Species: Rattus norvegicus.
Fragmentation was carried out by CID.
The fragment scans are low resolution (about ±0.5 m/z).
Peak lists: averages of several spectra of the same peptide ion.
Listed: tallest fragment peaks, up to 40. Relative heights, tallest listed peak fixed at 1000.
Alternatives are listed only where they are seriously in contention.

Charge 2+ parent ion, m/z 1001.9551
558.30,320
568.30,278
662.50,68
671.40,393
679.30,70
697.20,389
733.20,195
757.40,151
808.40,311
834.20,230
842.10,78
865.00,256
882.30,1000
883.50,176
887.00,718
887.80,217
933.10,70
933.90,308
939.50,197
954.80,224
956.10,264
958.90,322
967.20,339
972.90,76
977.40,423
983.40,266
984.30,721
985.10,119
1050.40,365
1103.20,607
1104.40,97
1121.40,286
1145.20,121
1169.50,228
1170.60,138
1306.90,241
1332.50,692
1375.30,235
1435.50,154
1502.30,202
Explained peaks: 568.30 = y4; 697.20 = y5 +E; 882.30 = y7 +GQ; 1169.50 = y10 +DTA; 1332.50 = y11 +Y; 808.40 = y14^2 +LGL; 865.00 = y15^2 +L; 558.30 = b5; 671.40 = b6 +L; 834.20 = b7 +Y; 1050.40 = b9 +DT; 1121.40 = b10 +A; 1435.50 = b13 +GQE; 679.30 = y5-18; 1170.60 = y10+i
Matches:
#1 Q[Gln->pyro-Glu]YLLGLYDTAGQEDYDR 99%
Mods: cyclisation to pyroglutamate on Q1
Chemical formula: C89H127N21O32
Calculated mass: 2001.8956 Da
Explained intensity: 44%
Backbone bonds with an ion: 9 of 16
Source protein: Rho-related GTP-binding protein RhoQ (Rhoq, Q9JJL4)
Species: Rattus norvegicus
Order taken from the database: Q1-Y2, L4-G5, D8-T9, G11-Q12, D14-R17